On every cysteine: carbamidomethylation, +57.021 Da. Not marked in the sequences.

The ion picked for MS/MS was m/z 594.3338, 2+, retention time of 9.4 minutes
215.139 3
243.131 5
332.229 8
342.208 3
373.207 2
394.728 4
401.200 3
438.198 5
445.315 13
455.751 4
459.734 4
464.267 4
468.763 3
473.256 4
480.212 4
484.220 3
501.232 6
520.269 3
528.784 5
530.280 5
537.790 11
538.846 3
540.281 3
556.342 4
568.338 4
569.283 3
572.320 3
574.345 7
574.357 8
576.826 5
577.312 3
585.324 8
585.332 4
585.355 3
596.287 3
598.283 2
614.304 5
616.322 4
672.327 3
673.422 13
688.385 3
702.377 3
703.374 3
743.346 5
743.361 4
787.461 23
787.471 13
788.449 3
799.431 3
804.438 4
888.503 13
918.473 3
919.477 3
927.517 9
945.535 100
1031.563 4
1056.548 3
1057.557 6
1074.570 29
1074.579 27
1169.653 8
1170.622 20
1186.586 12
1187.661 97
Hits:
1. LEGTNVELGKK	firm
PTMs: none
Monoisotopic mass: 1186.6558 Da
Explained intensity: 61%
Protein match: Succinate--CoA ligase [ADP-forming] subunit beta (sucC, Q9AB94)
Neutral mass: 1186.653 Da
Order not shown by the fragments: G9-K11
What each peak is: 945.535: y9; 1187.661: precursor; 1074.579: y10; 673.422: y6; 445.315: y4; 888.503: y8; 787.471: y7; 537.790: y10++; 927.517: y9-H2O; 332.229: y3; 574.357: y5; 1057.557: y10-NH3; 614.304: b6; 528.784: y10-H2O++; 243.131: b2; 743.361: b7; 585.332: precursor-H2O++; 556.342: y5-H2O; 464.267: y9-H2O++; 1056.548: y10-H2O; 401.200: b4; 215.139: a2; 373.207: a4

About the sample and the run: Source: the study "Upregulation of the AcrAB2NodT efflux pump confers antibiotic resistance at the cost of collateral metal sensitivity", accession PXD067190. Species of origin: Caulobacter vibrioides. Exponential cultures treated 1 h with 190 µM CuSO4, fixed in paraformaldehyde, lysed by cell disruption with SDS; FASP digestion; nanoElute C18 nano-LC on timsTOF Pro with PASEF acquisition. Conditions of this sample: material: whole cells (total protein fraction). Proteins were proteolysed with trypsin. Spectra from timsTOF Pro.